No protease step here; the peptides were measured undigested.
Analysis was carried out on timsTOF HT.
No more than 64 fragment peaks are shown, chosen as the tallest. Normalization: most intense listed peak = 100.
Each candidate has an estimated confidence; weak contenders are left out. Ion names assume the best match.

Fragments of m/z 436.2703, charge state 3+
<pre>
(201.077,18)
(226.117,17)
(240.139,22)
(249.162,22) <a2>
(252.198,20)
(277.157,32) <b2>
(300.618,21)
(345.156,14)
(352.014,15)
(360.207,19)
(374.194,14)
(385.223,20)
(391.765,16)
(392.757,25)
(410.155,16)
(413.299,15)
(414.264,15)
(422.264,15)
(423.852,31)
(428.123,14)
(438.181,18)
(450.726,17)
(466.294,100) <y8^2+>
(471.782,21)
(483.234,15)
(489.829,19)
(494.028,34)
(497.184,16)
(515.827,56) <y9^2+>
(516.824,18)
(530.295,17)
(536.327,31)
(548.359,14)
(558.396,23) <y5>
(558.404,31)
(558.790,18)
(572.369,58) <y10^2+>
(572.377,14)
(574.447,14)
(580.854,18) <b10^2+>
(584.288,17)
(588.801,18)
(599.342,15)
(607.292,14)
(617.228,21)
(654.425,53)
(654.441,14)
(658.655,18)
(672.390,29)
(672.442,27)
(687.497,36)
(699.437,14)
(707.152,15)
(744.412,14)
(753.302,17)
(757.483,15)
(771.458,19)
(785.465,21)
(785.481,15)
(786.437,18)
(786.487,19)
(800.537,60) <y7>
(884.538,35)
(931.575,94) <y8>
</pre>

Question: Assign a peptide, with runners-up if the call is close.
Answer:
  YLVMNKGKLLK (prob. 99%)

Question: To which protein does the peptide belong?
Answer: Complement C3 (C3, P01027), residues 492 to 502.

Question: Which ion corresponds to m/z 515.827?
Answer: For m/z 515.827, the assignment is y9^2+: the last 9 residues (VMNKGKLLK), charge 2+.

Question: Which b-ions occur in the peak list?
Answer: b2 and b10.